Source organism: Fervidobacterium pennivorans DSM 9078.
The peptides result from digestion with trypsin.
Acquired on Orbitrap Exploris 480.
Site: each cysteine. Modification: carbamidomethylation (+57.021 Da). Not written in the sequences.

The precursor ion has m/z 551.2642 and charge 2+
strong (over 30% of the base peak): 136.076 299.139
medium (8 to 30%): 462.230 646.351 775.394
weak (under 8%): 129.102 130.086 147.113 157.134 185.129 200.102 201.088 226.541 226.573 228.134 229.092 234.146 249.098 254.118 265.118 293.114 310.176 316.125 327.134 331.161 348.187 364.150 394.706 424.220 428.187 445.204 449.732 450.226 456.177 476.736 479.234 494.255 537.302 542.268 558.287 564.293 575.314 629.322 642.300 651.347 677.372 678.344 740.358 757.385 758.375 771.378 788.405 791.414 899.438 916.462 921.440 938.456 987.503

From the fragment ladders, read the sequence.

The precursor m/z of 551.2642 at charge 2+ translates to a neutral mass of 1100.514 Da.

y-ion ladder, read starting at the C-terminus, from H2O plus a proton (19.018):
y1 147.113: +128.095 = K
y2 234.146: +87.033 = S
y3 348.187: +114.041 = N
y4 462.230: +114.043 = N
y5 575.314: +113.084 = L/I
y6 646.351: +71.037 = A
y7 775.394: +129.043 = E
y8 938.456: +163.062 = Y
Remainder from the last y ion to MH+: 163.07 = Y

The b series is read from the N-terminus and starts from a proton (1.007):
b2 327.134: +326.127 = perhaps Y + Y
b3 456.177: +129.043 = E

The peptide in the match is YYEAINNSK, at 1100.514 Da by calculation. Telling L from I takes more than these masses.

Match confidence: very strong
Annotated peaks: 136.076 [imm(Y)]; 299.139 [a2]; 775.394 [y7]; 646.351 [y6]; 462.230 [y4]; 327.134 [b2]; 938.456 [y8]; 129.102 [y1-18]; 575.314 [y5]; 757.385 [y7-18]; 157.134 [internal AI-28]; 348.187 [y3]; 147.113 [y1]; 445.204 [y4-17]; 758.375 [y7-17]; 293.114 [internal YE]; 130.086 [y1-17]; 229.092 [internal NN]; 185.129 [internal AI]; 364.150 [internal YEA]; 265.118 [internal YE-28]; 234.146 [y2]; 331.161 [y3-17]; 456.177 [b3]; 228.134 [internal IN]; 201.088 [internal EA]; 629.322 [y6-17]; 316.125 [internal NNS]; 558.287 [y5-17]